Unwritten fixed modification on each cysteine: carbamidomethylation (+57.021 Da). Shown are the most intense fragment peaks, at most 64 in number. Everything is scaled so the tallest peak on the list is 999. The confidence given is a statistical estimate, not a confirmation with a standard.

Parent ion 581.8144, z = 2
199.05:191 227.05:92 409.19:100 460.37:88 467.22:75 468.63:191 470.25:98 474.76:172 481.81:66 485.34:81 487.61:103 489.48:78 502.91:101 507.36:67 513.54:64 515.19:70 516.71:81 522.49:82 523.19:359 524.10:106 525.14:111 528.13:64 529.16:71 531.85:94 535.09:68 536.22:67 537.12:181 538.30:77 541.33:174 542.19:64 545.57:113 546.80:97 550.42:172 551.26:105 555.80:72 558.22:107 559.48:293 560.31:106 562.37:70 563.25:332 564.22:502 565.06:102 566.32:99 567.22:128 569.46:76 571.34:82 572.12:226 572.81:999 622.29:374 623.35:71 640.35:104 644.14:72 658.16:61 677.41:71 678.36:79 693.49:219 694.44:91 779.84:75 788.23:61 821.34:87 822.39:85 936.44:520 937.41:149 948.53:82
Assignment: LIDQAVNSFR
Confidence: secure
Not ruled out: none in contention
Share of listed intensity explained: 39% | Neutral mass: 1161.614 Da | Order not fixed by the main ion series: S8-R10
Ions assigned: {"227.05": "b2", "409.19": "y3", "470.25": "b4", "523.19": "y4", "524.10": "y4 isotope", "541.33": "b5", "542.19": "b5 isotope", "572.81": "parent-H2O^2", "622.29": "y5", "640.35": "b6", "693.49": "y6", "694.44": "y6 isotope", "821.34": "y7", "936.44": "y8", "937.41": "y8 isotope"}

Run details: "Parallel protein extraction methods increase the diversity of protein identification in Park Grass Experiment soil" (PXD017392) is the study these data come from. Conditions of this sample: organism: uncultivated soil bacteria; material: soil (bacterial protein); setting: grassland soil, untreated control area, 5-10 cm depth. The protease used was trypsin. Spectrometer: LTQ Orbitrap. The fragment scans are low resolution (about ±0.5 m/z).